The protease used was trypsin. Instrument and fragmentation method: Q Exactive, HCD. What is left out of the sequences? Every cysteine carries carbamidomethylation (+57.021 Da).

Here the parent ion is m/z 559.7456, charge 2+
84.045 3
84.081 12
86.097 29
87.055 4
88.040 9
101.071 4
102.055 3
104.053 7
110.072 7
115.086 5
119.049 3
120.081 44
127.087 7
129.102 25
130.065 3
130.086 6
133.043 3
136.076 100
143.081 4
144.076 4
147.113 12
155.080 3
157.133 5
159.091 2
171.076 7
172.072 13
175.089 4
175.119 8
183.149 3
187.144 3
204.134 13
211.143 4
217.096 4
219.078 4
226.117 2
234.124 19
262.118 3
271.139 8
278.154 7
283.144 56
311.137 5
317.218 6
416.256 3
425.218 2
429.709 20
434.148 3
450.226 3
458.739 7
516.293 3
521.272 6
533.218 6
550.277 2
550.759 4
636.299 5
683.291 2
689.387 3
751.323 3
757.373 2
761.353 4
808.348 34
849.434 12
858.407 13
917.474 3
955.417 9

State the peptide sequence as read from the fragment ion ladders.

Precursor at m/z 559.7456 and 2+, hence neutral mass 1117.477 Da.

y ladder as read from the C-terminus, with water plus a proton (19.018) as the base:
y1 147.113: +128.095 = K
y2 278.154: +131.041 = M
y ion 521.272: +243.118 = possibly D + K, or G + W, or R + S
y ion 636.299: +115.027 = D
y ion 751.323: +115.024 = D
y ion 808.348: +57.025 = G
y ion 955.417: +147.069 = F
Difference between MH+ and the last y ion: 163.07 = Y

Together the steps give YFGDD(243.118 Da)MK, with each open stretch written as its mass.

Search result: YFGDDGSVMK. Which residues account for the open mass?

GSV weighs 243.122, for the gap of 243.118.
Its calculated mass is 1117.475 Da, and the precursor gives 1117.477.

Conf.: 99%
Fragment annotation: y1 147.113 | y2 278.154 | y5 521.272 | y6 636.299 | y7 751.323 | y8 808.348 | y9 955.417 | b2 311.137 | y1-H2O 129.102 | y1-NH3 130.086 | a2 283.144 | immonium K-NH3 84.081 | immonium D 88.040 | immonium M 104.053 | immonium F 120.081 | immonium Y 136.076